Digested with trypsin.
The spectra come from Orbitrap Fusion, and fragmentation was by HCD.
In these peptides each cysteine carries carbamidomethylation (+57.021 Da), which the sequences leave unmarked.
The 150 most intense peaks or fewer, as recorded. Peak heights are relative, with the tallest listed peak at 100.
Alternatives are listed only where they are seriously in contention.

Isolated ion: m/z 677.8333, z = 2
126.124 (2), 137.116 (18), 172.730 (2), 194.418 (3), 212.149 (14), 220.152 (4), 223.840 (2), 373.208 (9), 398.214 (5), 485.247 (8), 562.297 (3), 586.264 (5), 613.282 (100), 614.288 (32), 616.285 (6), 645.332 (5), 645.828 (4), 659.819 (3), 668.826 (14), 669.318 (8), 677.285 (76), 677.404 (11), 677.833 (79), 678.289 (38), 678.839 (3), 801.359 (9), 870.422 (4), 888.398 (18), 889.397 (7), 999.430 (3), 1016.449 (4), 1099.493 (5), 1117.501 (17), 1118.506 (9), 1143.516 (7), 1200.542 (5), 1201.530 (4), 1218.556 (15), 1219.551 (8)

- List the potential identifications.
  K(+8.01)TTQSGQMSGEGK(+8.01), probability 99%

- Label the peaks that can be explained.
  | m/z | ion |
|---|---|
| 137.12 | y_1-18 |
| 212.15 | y_2 |
| 220.15 | b_2-18 |
| 398.21 | y_4 |
| 485.25 | y_5 |
| 616.29 | y_6 |
| 668.83 | precursor-18(2+) |
| 669.32 | precursor-17(2+) |
| 677.83 | precursor(2+) |
| 801.36 | y_8 |
| 870.42 | b_8 |
| 888.40 | y_9 |
| 889.40 | y_9+i |
| 999.43 | y_10-17 |
| 1016.45 | y_10 |
| 1099.49 | y_11-18 |
| 1117.50 | y_11 |
| 1118.51 | y_11+i |
| 1143.52 | b_11 |
| 1200.54 | b_12 |
| 1201.53 | y_12-17 |
| 1218.56 | y_12 |
| 1219.55 | y_12+i |